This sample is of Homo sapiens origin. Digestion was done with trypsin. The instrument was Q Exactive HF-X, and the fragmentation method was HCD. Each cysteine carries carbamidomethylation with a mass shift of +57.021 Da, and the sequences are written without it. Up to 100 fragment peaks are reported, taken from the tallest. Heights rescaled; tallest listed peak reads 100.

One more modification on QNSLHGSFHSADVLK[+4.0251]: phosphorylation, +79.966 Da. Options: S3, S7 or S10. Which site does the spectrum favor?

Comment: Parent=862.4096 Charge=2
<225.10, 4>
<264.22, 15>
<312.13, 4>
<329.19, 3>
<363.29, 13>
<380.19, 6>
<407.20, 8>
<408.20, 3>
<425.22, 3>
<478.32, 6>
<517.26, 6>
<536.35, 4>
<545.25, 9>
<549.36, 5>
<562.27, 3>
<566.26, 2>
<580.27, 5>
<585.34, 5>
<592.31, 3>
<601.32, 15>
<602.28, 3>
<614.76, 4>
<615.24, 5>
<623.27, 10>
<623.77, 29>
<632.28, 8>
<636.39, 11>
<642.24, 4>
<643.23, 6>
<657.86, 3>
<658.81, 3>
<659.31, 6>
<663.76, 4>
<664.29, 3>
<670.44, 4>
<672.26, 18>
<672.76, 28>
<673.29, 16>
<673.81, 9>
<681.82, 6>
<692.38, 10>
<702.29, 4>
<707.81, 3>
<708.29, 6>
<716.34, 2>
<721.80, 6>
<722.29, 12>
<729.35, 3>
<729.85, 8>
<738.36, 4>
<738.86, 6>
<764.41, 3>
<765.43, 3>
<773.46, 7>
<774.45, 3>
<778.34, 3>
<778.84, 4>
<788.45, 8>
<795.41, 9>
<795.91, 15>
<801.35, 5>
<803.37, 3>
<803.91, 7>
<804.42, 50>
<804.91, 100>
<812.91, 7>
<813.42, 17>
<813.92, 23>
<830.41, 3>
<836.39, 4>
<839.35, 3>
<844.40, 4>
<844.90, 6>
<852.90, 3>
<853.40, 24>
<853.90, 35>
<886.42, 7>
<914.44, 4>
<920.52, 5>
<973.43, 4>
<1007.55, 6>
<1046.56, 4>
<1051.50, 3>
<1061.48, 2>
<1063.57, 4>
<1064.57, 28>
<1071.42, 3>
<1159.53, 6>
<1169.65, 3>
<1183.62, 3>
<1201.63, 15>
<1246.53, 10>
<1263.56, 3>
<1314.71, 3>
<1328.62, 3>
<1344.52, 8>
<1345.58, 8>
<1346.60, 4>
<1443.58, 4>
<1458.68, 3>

y11++ at 601.32, y10+ at 1064.57 and y11+ at 1201.63 can be explained by S3 but not by S7. S3, not S10, is consistent with y11++ at 601.32, y10+ at 1064.57 and y11+ at 1201.63. It is on S3, making the peptide QNS[+79.9663]LHGSFHSADVLK[+4.0251].

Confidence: secure, 99%
Marked peaks: 225.10 = b2-H2O+ | 264.22 = y2+ | 312.13 = b3-H3PO4+ | 363.29 = y3+ | 425.22 = b4-H3PO4+ | 478.32 = y4+ | 549.36 = y5+ | 562.27 = b5-H3PO4+ | 592.31 = y11-H2O++ | 601.32 = y11++ | 615.24 = b11-NH3++ | 632.28 = b12-H3PO4++ | 636.39 = y6+ | 642.24 = b5-H2O+ | 643.23 = b5-NH3+ | 657.86 = y12++ | 672.26 = b12-H2O++ | 672.76 = b12-NH3++ | 681.82 = b13-H3PO4++ | 692.38 = y13-H3PO4++ | 721.80 = b13-H2O++ | 722.29 = b13-NH3++ | 738.36 = b14-H3PO4++ | 738.86 = b14-H3PO4++ 13C | 778.34 = b14-H2O++ | 778.84 = b14-NH3++ | 813.42 = precursor-H3PO4++ | 813.92 = precursor-H3PO4++ 13C | 853.40 = precursor-H2O++ | 853.90 = precursor-NH3++ | 920.52 = y8+ | 1007.55 = y9+ | 1046.56 = y10-H2O+ | 1064.57 = y10+ | 1071.42 = b9-NH3+ | 1183.62 = y11-H2O+ | 1201.63 = y11+ | 1263.56 = b12-H3PO4+ | 1314.71 = y12+ | 1344.52 = b12-NH3+ | 1443.58 = b13-NH3+